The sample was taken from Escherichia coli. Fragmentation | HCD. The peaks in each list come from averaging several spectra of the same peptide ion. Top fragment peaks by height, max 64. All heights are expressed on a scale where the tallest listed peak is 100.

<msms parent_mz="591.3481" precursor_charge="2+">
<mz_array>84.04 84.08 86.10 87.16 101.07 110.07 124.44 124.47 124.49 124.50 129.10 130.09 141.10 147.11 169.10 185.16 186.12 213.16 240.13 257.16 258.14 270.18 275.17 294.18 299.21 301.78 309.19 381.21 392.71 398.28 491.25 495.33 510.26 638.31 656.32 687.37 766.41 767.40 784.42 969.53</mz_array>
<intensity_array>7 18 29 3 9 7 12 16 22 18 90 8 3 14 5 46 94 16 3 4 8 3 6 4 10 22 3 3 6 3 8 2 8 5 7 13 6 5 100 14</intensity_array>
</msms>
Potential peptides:
* VLGKPPVSEQK - secure, 99%
Mods: none
Chemical formula: C53H92N14O16
Bond coverage: 7 of 10
Peak assignments: {"147.11": "y1", "275.17": "y2", "491.25": "y4", "687.37": "y6", "784.42": "y7", "392.71": "y7²⁺", "969.53": "y9", "213.16": "b2", "270.18": "b3", "398.28": "b4", "495.33": "b5", "129.10": "y1-H2O", "130.09": "y1-NH3", "257.16": "y2-H2O", "258.14": "y2-NH3", "766.41": "y7-H2O", "767.40": "y7-NH3", "185.16": "a2", "186.12": "internal GK", "294.18": "internal PPV", "299.21": "internal LGK", "381.21": "internal PPVS", "510.26": "internal PPVSE", "638.31": "internal PPVSEQ", "84.04": "imm. E-H2O", "84.08": "imm. K-NH3", "86.10": "imm. L/I", "101.07": "imm. Q"}